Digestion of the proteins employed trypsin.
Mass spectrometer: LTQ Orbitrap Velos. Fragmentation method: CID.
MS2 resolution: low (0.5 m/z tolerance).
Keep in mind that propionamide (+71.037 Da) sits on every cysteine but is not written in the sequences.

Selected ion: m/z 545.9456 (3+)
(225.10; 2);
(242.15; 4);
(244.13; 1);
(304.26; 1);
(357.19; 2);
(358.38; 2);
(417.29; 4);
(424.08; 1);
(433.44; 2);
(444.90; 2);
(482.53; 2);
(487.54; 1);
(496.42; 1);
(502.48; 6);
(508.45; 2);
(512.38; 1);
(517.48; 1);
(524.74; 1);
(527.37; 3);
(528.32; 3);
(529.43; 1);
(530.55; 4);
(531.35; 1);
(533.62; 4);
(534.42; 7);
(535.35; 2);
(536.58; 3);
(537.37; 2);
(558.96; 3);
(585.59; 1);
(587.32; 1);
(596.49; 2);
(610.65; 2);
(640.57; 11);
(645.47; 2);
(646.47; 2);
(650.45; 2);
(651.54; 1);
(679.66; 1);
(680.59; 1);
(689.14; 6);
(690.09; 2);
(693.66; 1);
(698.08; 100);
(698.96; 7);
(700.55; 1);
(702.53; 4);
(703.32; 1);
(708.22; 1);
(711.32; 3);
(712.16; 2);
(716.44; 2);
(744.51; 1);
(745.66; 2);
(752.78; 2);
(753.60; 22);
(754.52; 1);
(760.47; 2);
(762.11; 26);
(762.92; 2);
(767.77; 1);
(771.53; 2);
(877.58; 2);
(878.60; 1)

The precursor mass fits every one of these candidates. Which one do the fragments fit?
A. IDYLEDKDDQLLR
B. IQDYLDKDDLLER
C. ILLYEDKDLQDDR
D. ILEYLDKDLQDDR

B, that is, IQDYLDKDDLLER.

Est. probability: 99%
Explained peaks:
242.15: b2
417.29: y3
444.90: y7 2+
530.55: y4
531.35: y4 iso1
558.96: y9 2+
610.65: b10 2+
640.57: y10 2+
698.08: y11 2+
760.47: y6
762.11: y12 2+